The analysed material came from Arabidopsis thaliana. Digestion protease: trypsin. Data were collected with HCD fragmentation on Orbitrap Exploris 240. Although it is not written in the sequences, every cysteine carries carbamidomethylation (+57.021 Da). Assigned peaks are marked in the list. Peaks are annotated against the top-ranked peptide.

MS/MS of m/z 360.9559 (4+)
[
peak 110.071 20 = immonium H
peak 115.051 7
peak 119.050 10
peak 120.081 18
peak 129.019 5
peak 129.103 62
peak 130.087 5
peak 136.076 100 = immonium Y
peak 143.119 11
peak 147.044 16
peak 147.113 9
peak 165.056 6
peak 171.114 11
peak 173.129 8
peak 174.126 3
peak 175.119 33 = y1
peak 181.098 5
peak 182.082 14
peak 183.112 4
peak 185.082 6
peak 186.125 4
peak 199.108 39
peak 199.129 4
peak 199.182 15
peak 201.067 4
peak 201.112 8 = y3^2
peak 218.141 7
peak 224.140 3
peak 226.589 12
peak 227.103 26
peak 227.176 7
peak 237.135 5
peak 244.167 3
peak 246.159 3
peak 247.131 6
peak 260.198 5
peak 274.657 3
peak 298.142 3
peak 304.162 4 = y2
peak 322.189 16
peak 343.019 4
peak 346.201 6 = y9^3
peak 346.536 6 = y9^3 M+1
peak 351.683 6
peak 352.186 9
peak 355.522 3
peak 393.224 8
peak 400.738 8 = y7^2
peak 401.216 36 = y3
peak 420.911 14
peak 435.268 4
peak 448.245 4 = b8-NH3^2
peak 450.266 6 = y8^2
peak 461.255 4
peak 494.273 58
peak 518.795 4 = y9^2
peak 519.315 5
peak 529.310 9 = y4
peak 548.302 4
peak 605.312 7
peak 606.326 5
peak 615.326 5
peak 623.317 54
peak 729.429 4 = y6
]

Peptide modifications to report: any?
No, there is none to report.

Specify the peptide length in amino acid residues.
12 residues in total.

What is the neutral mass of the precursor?
1439.794 Da, calculated as (m/z − 1.00728) × 4.

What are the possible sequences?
{"YQLHVATVKPER": "99%"}

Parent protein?
Peroxisome biogenesis protein 22 (PEX22, Q9LSX7), residues 254 to 265; it is shared, with other genes numbering 2.